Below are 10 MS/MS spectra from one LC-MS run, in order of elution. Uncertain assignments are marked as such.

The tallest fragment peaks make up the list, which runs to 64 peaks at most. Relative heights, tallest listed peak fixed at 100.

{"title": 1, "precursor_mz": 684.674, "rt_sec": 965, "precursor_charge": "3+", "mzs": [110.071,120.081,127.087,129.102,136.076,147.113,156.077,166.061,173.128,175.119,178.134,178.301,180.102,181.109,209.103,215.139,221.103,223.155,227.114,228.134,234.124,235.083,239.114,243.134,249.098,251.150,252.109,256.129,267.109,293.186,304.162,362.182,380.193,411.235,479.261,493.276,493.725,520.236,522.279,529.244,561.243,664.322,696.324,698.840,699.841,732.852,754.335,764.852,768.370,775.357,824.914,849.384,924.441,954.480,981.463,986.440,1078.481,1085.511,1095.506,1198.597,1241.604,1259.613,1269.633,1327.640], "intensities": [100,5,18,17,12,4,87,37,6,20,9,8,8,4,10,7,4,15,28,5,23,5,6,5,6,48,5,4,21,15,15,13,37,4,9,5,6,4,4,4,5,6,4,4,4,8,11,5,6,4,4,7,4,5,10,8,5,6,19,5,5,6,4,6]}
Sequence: IHEIVHM(ox)EDRIHDAIAH
Certainty: highly likely, 90%
Matched peaks: 110.071: immonium H, 156.077: y1, 209.103: y2-H2O, 215.139: internal-EI-CO, 223.155: a2, 227.114: y2, 239.114: internal-HE-CO, 243.134: internal-EI, 249.098: internal-HE-H2O, 251.150: b2, 267.109: internal-HE, 362.182: b3-H2O, 380.193: b3, 411.235: y4, 479.261: internal-HEIV, 493.276: b4, 522.279: internal-DRIH, 1259.613: y11-CH4SO

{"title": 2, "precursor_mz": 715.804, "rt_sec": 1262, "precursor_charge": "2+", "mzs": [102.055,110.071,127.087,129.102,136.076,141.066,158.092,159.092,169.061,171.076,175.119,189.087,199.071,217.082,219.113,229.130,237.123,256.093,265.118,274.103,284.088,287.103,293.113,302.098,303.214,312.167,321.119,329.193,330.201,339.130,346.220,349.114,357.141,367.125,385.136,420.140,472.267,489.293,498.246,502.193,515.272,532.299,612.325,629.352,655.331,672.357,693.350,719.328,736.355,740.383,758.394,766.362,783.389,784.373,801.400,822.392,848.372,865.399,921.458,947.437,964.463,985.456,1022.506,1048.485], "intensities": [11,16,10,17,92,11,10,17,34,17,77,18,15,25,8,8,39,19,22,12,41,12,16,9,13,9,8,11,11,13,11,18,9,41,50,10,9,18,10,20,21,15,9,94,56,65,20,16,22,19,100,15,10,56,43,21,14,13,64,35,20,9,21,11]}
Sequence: EGDTYEGM(ox)WK(carb)R
Certainty: highly likely, 90%
Matched peaks: 102.055: a1, 136.076: immonium Y, 158.092: y1-NH3, 159.092: immonium W, 169.061: b2-H2O, 175.119: y1, 274.103: a3, 284.088: b3-H2O, 302.098: b3, 329.193: y2-NH3, 346.220: y2, 385.136: b4-H2O, 515.272: y3-NH3, 532.299: y3, 672.357: y5-CH4SO, 719.328: y5-NH3, 736.355: y5, 801.400: y6-CH4SO, 848.372: y6-NH3, 865.399: y6, 964.463: y7-CH4SO

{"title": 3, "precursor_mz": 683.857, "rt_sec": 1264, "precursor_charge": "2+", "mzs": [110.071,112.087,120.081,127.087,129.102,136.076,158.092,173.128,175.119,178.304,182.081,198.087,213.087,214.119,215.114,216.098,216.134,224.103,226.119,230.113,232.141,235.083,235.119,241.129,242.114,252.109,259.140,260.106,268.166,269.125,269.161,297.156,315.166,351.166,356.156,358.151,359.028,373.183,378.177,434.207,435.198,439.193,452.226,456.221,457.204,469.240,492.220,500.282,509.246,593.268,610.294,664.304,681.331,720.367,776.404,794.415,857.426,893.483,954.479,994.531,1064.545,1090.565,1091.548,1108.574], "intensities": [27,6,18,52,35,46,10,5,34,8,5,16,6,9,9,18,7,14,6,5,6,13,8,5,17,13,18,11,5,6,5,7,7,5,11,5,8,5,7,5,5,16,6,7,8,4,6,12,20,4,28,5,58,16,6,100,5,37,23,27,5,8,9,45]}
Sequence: SK(carb)NTVLATGGYGR
Certainty: highly likely, 85%
Next best: another sequence or form, less likely, 15%
Matched peaks: 112.087: immonium R-NH3, 136.076: immonium Y, 158.092: y1-NH3, 175.119: y1, 198.087: internal-NT-H2O, 215.114: y2-NH3, 216.098: internal-NT, 230.113: internal-ATG, 232.141: y2, 241.129: b2-H2O, 242.114: b2-NH3, 259.140: b2, 297.156: internal-NTV-H2O, 315.166: internal-NTV, 356.156: b3-NH3, 373.183: b3, 378.177: y3-NH3, 435.198: y4-NH3, 452.226: y4, 456.221: b4-H2O, 457.204: b4-NH3, 492.220: y5-NH3, 509.246: y5, 593.268: y6-NH3, 610.294: y6, 664.304: y7-NH3, 681.331: y7, 776.404: y8-H2O, 794.415: y8, 893.483: y9, 994.531: y10, 1090.565: y11-H2O, 1091.548: y11-NH3, 1108.574: y11

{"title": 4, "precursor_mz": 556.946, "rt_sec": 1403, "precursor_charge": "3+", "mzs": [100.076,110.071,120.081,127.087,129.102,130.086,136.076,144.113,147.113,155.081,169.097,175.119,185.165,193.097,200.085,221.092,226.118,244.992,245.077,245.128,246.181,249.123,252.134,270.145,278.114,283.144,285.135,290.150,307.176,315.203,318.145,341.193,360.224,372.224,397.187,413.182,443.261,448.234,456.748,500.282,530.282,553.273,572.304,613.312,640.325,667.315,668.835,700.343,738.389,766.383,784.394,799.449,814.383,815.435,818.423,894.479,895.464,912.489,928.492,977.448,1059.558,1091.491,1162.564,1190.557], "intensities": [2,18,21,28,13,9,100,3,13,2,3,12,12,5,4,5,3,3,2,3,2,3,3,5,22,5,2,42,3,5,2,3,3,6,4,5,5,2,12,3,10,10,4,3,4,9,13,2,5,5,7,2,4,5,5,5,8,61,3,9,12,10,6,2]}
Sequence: VIDEFHEAN(deam)AVAGPAK
Certainty: more likely than not, 65%
Next best: another sequence or form, less likely, 35%
Matched peaks: 110.071: immonium H, 120.081: immonium F, 129.102: y1-H2O, 130.086: y1-NH3, 147.113: y1, 185.165: a2, 315.203: y3, 372.224: y4, 443.261: y5

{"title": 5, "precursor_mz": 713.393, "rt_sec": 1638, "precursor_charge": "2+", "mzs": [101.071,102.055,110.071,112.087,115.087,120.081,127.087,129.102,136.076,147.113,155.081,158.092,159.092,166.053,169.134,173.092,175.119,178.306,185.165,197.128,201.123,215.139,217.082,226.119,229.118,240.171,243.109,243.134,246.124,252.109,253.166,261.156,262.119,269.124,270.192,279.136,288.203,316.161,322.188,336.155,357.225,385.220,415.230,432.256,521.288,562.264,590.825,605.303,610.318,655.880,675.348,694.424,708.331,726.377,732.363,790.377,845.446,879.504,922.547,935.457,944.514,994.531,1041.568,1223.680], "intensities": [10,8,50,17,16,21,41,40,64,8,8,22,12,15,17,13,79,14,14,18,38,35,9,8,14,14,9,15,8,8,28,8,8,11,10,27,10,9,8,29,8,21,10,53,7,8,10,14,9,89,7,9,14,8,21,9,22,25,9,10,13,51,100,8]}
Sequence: DLRPVLGQDVSAR
Certainty: almost certain, 99%
Matched peaks: 101.071: immonium Q, 112.087: immonium R-NH3, 158.092: y1-NH3, 169.134: internal-PV-CO, 175.119: y1, 197.128: internal-PV, 201.123: a2, 229.118: b2, 270.192: internal-LR, 316.161: y3-NH3, 357.225: a3, 385.220: b3, 415.230: y4-NH3, 432.256: y4, 521.288: y10²⁺, 590.825: b11²⁺, 610.318: internal-PVLGQD, 655.880: y12²⁺, 675.348: y6, 694.424: b6, 732.363: y7, 845.446: y8, 879.504: b8, 944.514: y9, 994.531: b9, 1041.568: y10

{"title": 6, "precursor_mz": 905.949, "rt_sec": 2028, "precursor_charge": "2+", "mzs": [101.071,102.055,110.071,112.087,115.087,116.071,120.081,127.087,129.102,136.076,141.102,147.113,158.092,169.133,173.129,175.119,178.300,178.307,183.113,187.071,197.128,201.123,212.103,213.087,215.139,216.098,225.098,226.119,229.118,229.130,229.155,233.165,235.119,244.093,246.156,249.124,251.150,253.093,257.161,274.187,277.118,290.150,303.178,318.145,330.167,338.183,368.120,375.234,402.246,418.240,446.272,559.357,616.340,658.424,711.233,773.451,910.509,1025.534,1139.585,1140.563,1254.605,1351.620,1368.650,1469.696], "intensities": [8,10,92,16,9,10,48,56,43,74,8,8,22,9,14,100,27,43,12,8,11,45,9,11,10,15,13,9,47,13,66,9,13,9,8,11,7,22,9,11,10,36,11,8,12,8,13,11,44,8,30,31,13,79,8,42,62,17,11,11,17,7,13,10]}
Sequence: IDITNNN(deam)DHDVLATVR
Certainty: highly likely, 85%
Next best: IDITNN(deam)NDHDVLATVR, less likely, 15%
Matched peaks (first sequence): 110.071: immonium H, 112.087: immonium R-NH3, 158.092: y1-NH3, 175.119: y1, 197.128: internal-IT-H2O, 201.123: a2, 215.139: internal-IT, 216.098: internal-TN, 225.098: internal-DH-CO, 229.118: b2, 253.093: internal-DH, 257.161: y2-NH3, 274.187: y2, 330.167: internal-DIT, 368.120: internal-N(deam)DH, 375.234: y3, 446.272: y4, 559.357: y5, 658.424: y6, 773.451: y7, 910.509: y8, 1025.534: y9, 1140.563: y10, 1254.605: y11, 1351.620: y12-NH3, 1368.650: y12, 1469.696: y13

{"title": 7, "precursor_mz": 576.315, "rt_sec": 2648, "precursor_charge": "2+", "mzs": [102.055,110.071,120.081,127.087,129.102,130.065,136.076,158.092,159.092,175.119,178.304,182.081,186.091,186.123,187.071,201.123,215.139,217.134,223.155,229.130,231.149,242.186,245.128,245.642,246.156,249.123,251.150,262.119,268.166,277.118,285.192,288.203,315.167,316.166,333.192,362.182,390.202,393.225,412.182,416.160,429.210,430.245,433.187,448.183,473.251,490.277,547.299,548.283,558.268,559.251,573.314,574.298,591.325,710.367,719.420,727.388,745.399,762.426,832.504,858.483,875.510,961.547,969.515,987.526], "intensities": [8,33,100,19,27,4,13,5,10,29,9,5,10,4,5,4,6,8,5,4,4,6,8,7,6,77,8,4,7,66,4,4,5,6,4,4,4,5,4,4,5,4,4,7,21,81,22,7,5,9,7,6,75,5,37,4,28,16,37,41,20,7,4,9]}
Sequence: FELK(carb)TPFAR
Certainty: highly likely, 90%
Matched peaks: 102.055: immonium E, 120.081: immonium F, 158.092: y1-NH3, 175.119: y1, 217.134: internal-PF-CO, 229.130: y2-NH3, 245.128: internal-PF, 245.642: y4²⁺, 246.156: y2, 249.123: a2, 277.118: b2, 285.192: internal-LK(carb), 316.166: internal-PFA, 390.202: b3, 393.225: y3, 473.251: y4-NH3, 490.277: y4, 573.314: y5-H2O, 574.298: y5-NH3, 591.325: y5, 745.399: y6-NH3, 762.426: y6, 858.483: y7-NH3, 875.510: y7, 987.526: y8-NH3

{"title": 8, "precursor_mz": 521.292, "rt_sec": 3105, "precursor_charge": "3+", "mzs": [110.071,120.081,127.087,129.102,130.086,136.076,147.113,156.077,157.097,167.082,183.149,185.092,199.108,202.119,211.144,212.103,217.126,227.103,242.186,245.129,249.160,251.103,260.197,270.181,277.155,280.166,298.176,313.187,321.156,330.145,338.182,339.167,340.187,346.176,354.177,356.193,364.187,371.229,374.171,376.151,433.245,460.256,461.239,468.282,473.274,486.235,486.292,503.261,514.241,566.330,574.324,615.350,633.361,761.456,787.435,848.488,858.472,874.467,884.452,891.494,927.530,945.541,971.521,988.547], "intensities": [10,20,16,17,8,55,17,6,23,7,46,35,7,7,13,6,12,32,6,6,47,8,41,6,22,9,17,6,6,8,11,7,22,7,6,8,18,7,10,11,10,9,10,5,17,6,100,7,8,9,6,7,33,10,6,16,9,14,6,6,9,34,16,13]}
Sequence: IYSPIPSK(carb)FPELK
Certainty: more likely than not, 70%
Next best: another sequence or form, less likely, 30%
Matched peaks: 120.081: immonium F, 129.102: y1-H2O, 130.086: y1-NH3, 136.076: immonium Y, 147.113: y1, 157.097: internal-SP-CO, 167.082: internal-SP-H2O, 183.149: internal-PI-CO, 185.092: internal-SP, 199.108: internal-PE-CO, 211.144: internal-PI, 227.103: internal-PE, 242.186: y2-H2O, 245.129: internal-FP, 249.160: a2, 251.103: internal-YS, 260.197: y2, 277.155: b2, 280.166: internal-SPI-H2O, 298.176: internal-SPI, 338.182: internal-PSK(carb)-H2O, 340.187: internal-PEL, 346.176: b3-H2O, 356.193: internal-PSK(carb), 364.187: b3, 371.229: y3-H2O, 374.171: internal-FPE, 433.245: a4, 461.239: b4, 468.282: y4-H2O, 486.292: y4, 503.261: internal-PSK(carb)F, 566.330: internal-PIPSK(carb), 574.324: b5, 615.350: y5-H2O, 633.361: y5, 787.435: y6-NH3, 874.467: y7-NH3, 891.494: y7, 971.521: y8-NH3, 988.547: y8

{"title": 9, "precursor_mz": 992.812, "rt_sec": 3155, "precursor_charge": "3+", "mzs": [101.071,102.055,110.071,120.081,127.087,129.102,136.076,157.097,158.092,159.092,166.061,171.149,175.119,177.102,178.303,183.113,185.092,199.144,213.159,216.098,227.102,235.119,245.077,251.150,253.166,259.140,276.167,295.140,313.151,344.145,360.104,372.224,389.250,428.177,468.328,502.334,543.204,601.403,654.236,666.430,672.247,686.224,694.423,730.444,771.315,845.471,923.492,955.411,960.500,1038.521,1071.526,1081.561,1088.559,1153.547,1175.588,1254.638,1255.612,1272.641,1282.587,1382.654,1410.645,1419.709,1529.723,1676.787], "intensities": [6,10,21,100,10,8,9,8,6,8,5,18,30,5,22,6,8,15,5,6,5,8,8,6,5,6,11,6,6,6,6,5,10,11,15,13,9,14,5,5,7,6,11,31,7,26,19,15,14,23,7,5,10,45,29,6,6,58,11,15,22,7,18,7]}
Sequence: VVIRPEGGDDDEAGFFPSQDDEVLLTR
Certainty: almost certain, 99%
Matched peaks: 101.071: immonium Q, 102.055: immonium E, 120.081: immonium F, 157.097: internal-PS-CO, 158.092: y1-NH3, 171.149: a2, 175.119: y1, 185.092: internal-PS, 199.144: b2, 213.159: internal-VI, 216.098: internal-SQ, 227.102: internal-PE, 245.077: internal-DE, 259.140: y2-NH3, 276.167: y2, 295.140: internal-PSQ-H2O, 313.151: internal-PSQ, 344.145: internal-DEV, 360.104: internal-DDE, 372.224: y3-NH3, 389.250: y3, 428.177: internal-PSQD, 468.328: b4, 502.334: y4, 543.204: internal-PSQDD, 601.403: y5, 666.430: a6, 672.247: internal-PSQDDE, 694.423: b6, 730.444: y6, 845.471: y7, 923.492: b9, 960.500: y8, 1038.521: b10, 1071.526: y9-NH3, 1088.559: y9, 1153.547: b11, 1175.588: y10, 1254.638: y11-H2O, 1255.612: y11-NH3, 1272.641: y11, 1282.587: b12, 1382.654: a14, 1410.645: b14, 1419.709: y12

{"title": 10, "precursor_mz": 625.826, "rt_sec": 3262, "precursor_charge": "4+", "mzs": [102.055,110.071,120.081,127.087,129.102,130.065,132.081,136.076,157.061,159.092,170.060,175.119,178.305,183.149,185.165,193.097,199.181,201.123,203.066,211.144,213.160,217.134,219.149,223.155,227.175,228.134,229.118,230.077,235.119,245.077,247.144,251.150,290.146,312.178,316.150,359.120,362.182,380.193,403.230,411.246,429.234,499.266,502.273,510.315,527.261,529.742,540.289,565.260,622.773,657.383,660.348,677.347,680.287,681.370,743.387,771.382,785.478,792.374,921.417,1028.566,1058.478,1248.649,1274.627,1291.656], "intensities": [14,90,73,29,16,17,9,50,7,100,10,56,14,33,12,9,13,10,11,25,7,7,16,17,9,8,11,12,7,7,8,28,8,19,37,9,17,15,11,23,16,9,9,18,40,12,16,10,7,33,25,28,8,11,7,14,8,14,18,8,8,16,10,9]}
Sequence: unidentified

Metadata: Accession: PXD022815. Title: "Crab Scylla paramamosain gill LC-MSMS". Species of origin: Scylla paramamosain. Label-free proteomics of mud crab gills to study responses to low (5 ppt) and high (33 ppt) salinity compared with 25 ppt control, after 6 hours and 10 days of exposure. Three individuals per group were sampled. The proteins underwent trypsin digestion. Instrument and fragmentation method: Orbitrap Fusion Lumos, HCD.